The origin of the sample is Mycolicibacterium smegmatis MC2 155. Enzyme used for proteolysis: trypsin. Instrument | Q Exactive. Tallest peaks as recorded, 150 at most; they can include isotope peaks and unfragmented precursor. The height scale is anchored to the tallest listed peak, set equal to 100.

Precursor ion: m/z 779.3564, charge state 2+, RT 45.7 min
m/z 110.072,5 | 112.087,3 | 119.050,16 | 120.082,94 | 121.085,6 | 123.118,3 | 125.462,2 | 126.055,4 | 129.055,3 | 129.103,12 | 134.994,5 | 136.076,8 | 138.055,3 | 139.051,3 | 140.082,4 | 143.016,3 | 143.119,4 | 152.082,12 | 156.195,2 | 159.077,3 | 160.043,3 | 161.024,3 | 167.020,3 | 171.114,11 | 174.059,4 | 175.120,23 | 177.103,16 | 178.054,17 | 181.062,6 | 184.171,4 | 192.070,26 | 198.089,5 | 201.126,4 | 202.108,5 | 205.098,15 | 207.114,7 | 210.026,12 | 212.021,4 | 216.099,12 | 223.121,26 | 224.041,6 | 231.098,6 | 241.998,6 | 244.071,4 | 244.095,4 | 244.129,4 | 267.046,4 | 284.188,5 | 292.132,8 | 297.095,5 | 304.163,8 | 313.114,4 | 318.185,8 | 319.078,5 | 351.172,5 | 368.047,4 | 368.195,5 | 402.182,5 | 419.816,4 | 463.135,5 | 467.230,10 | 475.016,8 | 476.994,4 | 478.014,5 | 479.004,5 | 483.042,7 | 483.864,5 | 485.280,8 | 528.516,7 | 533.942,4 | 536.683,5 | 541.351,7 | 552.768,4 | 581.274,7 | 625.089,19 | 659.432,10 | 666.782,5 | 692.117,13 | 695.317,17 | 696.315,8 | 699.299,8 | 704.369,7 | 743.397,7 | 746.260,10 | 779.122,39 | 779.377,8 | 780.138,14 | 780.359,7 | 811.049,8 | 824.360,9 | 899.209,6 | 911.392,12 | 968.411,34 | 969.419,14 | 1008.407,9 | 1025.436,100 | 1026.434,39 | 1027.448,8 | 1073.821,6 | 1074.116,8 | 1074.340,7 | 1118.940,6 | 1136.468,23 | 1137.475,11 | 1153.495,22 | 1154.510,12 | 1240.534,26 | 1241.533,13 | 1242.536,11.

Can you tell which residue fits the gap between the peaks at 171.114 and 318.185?
The gap is 147.071, which matches phenylalanine (F), residue mass 147.068.

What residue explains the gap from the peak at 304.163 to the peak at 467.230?
The gap amounts to 163.067; the matching residue is tyrosine (Y) at residue mass 163.063.

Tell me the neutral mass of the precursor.
Applying (m/z − 1.00728) × 2 yields 1556.698 Da.

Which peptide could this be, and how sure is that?
LGFSQGGSENNYER (secure, 99%)

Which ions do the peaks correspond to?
{"175.120": "y(1) +R", "304.163": "y(2) +E", "467.230": "y(3) +Y", "581.274": "y(4) +N", "695.317": "y(5) +N", "824.360": "y(6) +E", "911.392": "y(7) +S", "968.411": "y(8) +G", "1025.436": "y(9) +G", "1153.495": "y(10) +Q", "1240.534": "y(11) +S", "171.114": "b(2) +LG", "318.185": "b(3) +F", "1008.407": "y(9)-NH3", "1136.468": "y(10)-NH3", "143.119": "a(2)", "177.103": "internal GF-CO", "198.089": "internal SQ-H2O", "205.098": "internal GF", "216.099": "internal SQ", "244.095": "internal EN", "292.132": "internal GFS", "112.087": "immonium R-NH3", "120.082": "immonium F", "136.076": "immonium Y", "121.085": "immonium F M+1", "696.315": "y(5) M+1", "969.419": "y(8) M+1", "1026.434": "y(9) M+1", "1137.475": "y(10)-NH3 M+1", "1241.533": "y(11) M+1", "1242.536": "y(11) M+2"}

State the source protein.
ATP-dependent Clp protease ATP-binding subunit ClpC1 (clpC1, A0R574), residues 679 to 692.

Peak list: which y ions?
y1, y2, y3, y4, y5, y6, y7, y8, y9, y10 and y11.

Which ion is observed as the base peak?
m/z 1025.436, ion y(9), the last 9 residues (GGSENNYER), charge 1+.

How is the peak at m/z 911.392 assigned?
That peak, m/z 911.392, is y(7): the last 7 residues (SENNYER), charge 1+.